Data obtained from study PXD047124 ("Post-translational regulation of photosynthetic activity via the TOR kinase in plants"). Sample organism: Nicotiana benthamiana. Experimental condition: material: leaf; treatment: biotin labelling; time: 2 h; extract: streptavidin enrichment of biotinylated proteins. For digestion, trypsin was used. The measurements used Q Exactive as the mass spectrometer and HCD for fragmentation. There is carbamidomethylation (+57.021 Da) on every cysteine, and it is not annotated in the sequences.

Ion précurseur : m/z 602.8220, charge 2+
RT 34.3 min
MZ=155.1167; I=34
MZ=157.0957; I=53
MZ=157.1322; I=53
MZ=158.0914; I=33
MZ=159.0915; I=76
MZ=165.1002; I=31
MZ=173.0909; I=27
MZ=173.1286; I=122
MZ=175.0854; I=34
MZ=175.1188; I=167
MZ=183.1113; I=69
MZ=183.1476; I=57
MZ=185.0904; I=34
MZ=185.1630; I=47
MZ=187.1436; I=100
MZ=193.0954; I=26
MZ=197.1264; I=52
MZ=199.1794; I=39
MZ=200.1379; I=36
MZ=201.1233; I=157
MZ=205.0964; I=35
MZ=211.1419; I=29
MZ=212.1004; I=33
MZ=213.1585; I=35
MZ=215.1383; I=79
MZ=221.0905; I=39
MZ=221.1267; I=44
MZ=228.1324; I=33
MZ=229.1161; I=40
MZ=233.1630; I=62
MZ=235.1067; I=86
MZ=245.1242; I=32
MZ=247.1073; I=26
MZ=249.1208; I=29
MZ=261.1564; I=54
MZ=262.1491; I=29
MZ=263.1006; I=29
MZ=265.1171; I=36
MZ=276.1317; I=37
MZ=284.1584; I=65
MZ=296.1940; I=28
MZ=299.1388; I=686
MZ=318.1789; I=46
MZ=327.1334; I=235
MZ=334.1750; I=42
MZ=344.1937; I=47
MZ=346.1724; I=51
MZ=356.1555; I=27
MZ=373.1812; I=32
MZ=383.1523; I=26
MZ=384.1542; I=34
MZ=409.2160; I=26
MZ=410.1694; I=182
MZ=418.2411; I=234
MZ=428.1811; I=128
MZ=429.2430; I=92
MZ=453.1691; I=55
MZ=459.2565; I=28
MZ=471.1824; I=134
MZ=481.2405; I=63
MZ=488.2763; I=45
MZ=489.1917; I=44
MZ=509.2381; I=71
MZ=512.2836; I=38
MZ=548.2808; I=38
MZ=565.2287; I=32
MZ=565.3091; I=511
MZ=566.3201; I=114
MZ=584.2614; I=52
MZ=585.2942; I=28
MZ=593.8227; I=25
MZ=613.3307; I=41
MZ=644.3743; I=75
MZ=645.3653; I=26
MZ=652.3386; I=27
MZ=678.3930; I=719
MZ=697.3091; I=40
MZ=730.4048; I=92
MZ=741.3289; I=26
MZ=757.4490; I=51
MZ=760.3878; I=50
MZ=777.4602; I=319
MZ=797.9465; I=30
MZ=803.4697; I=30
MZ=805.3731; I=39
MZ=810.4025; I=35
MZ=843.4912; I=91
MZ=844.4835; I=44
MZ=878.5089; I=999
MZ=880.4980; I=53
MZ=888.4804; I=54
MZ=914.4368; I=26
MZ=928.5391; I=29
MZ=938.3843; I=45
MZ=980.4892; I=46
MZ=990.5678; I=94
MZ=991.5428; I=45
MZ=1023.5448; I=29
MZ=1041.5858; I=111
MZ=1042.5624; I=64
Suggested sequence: YYTVLFGVSR
Probability correct: 0.99
Runners-up: none
Molecular formula: C58H85N13O15; Calculated monoisotopic mass: 1203.6288 Da; Precursor error: +0.5 ppm; Cleavages seen: 7 of 9; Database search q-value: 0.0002; Measured neutral mass: 1203.629 Da; Order not fixed by the main ion series: G7-V8
Ion assignments: 157.0957 [int(GV)]; 158.0914 [y1-NH3]; 173.1286 [int(TV-CO)]; 175.1188 [y1]; 183.1113 [int(TV-H2O)]; 185.1630 [int(VL-CO)]; 201.1233 [int(TV)]; 205.0964 [int(FG)]; 213.1585 [int(VL)]; 245.1242 [y2-NH3]; 247.1073 [int(YT-H2O)]; 262.1491 [y2]; 265.1171 [int(YT)]; 299.1388 [a2]; 318.1789 [int(LFG)]; 327.1334 [b2]; 344.1937 [y3-NH3]; 410.1694 [b3-H2O]; 418.2411 [y4]; 428.1811 [b3]; 509.2381 [b4-H2O]; 512.2836 [y9-H2O 2+]; 548.2808 [y5-NH3]; 565.3091 [y5]; 678.3930 [y6]; 777.4602 [y7]; 878.5089 [y8]